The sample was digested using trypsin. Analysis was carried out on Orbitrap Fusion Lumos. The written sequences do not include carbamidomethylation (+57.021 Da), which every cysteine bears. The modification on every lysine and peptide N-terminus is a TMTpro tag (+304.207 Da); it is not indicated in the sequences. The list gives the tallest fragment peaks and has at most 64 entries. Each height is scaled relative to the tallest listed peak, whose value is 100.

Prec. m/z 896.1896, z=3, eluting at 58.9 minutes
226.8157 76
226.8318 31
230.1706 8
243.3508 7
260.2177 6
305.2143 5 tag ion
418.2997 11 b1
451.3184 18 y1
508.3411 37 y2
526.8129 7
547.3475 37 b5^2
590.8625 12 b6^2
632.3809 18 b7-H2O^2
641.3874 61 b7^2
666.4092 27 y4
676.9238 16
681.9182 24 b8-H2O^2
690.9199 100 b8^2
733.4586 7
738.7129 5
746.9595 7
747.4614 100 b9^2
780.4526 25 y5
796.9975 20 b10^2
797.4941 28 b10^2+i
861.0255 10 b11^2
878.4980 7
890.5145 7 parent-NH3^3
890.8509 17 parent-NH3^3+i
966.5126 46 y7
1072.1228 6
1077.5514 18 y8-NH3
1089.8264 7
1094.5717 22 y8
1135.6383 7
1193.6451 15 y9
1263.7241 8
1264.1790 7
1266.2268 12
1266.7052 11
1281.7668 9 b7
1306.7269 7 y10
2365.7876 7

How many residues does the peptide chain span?
The peptide has 18 residues.

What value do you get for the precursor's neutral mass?
Evaluating 3 × (m/z − 1.00728) gives 2685.547 Da.

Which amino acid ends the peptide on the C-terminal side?
Residue: lysine (K).

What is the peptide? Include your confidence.
IKGADSTVLVQGENGTGK - firm, 99%

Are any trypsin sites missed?
The number of missed sites is 1: after K2.

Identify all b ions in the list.
b1, b5, b6, b7, b8, b9, b10 and b11.